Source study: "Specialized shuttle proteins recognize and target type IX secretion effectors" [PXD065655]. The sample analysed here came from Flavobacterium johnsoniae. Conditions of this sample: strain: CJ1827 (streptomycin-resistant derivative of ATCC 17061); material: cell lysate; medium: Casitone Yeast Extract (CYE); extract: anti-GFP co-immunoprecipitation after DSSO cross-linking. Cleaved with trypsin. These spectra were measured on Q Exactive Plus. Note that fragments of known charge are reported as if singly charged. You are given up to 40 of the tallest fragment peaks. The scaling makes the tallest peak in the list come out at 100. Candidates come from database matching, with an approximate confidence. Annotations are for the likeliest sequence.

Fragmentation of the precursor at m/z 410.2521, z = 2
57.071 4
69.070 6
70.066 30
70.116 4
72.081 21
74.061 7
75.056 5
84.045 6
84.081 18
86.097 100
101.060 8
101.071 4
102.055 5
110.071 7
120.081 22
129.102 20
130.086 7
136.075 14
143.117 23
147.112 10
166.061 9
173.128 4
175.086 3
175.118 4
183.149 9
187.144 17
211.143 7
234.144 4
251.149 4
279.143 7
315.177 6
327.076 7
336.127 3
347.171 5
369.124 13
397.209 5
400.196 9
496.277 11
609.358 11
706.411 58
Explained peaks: [(70.066, "imm(P)"), (72.081, "imm(V)"), (84.081, "imm(K-NH3)"), (86.097, "imm(L/I)"), (129.102, "y1-H2O"), (130.086, "y1-NH3"), (136.075, "imm(Y)"), (147.112, "y1"), (183.149, "a2"), (211.143, "b2"), (234.144, "y2"), (397.209, "y3"), (496.277, "y4"), (609.358, "y5"), (706.411, "y6")]
Ranking:
1. IPLVYSK	99%
Modifications: none; Chemical formula: C40H66N8O10; Precursor mass error: -0.7 ppm; Intensity explained: 63%; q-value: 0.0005; Protein: YD repeat protein (Fjoh_0606, A5FMC0); Protein positions: 292-298; Observed mass: 818.490 Da